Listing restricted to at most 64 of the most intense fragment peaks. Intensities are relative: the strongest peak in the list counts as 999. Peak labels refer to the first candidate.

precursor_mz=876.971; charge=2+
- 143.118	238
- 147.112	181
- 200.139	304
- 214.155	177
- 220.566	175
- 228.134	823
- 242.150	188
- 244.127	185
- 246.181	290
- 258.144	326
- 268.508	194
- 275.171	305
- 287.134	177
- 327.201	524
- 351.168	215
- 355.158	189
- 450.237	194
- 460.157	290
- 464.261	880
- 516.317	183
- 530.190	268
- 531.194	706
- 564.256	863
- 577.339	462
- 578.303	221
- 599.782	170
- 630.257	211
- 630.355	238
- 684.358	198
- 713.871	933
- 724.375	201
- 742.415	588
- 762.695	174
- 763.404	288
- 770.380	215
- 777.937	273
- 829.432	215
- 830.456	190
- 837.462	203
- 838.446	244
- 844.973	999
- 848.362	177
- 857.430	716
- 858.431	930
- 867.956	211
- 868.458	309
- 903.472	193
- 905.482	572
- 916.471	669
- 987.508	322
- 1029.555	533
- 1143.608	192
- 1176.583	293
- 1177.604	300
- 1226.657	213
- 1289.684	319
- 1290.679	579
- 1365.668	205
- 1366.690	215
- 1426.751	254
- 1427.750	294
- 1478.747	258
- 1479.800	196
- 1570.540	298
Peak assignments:
y1+ +K: 147.112
y2+ +Q: 275.171
y4+ +QI: 516.317
y6+ +PE: 742.415
y7+ +S: 829.432
y8+ +S: 916.471
y9+ +L: 1029.555
y10+ +M[Oxidation]: 1176.583
y11+ +L: 1289.684
y12+ +H: 1426.751
y12++: 713.871
y13++ +V: 763.404
b2+ +NI: 228.134
b3+ +V: 327.201
b4+ +H: 464.261
b5+ +L: 577.339
b6+ +M[Oxidation]: 724.375
b7+ +L: 837.462
b12+: 1365.668
b13+ +I: 1478.747
y2-NH3+: 258.144
a2+: 200.139
precursor-CH4SO++: 844.973
precursor-H2O++: 867.956
precursor-NH3++: 868.458
internal QI-CO: 214.155
internal QI: 242.150
internal PEQ: 355.158
y12+ isotope: 1427.750
Sequences that fit:
1. NIVHLM[Oxidation]LSSPEQIQK (confidence 0.99)
Mods: oxidation on M6; Cleavages seen: 12 of 14; Protein match: Exportin-2 (CSE1L, P55060); Precursor neutral mass: 1751.927 Da; Order not fixed by the main ion series: N1-I2, P10-E11

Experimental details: Species of origin: Homo sapiens. Conditions of this sample: strain: NB4; material: cells; medium: RPMI-1640; method: label-free nanoLC-MS/MS, Q Exactive, Top10 HCD. The experiment used HCD for fragmentation.